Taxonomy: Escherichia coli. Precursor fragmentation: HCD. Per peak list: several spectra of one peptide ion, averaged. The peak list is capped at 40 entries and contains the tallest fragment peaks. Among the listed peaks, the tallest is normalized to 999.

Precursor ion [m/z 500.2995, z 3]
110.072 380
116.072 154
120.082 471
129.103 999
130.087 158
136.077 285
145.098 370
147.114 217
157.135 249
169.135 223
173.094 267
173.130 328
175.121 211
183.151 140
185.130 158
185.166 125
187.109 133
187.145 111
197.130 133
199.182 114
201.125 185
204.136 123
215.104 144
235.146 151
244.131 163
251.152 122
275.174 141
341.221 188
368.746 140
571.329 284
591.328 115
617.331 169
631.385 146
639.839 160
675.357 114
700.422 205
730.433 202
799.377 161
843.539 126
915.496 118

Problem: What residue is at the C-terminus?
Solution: The residue is lysine (K).

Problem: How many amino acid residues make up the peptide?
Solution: It contains 14 residues.

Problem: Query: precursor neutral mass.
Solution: The value is 1497.877 Da, the product of (m/z − 1.00728) and 3.

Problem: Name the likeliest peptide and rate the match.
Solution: VDAEKLLVDLKAGK
Chance of being right: 99%

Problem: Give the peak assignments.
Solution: {"147.114": "y1", "204.136": "y2", "275.174": "y3", "631.385": "y6", "843.539": "y8", "700.422": "y13²⁺", "215.104": "b2", "129.103": "y1-H2O", "130.087": "y1-NH3", "187.109": "a2"}

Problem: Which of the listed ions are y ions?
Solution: y1, y2, y3, y6, y8 and y13.

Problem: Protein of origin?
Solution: Periplasmic chaperone PpiD (ppiD, P0ADY1), residues 501 to 514.

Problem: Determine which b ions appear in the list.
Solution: b2.

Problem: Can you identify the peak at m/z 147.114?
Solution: m/z 147.114 represents y1, namely the last residue (K), charge 1+.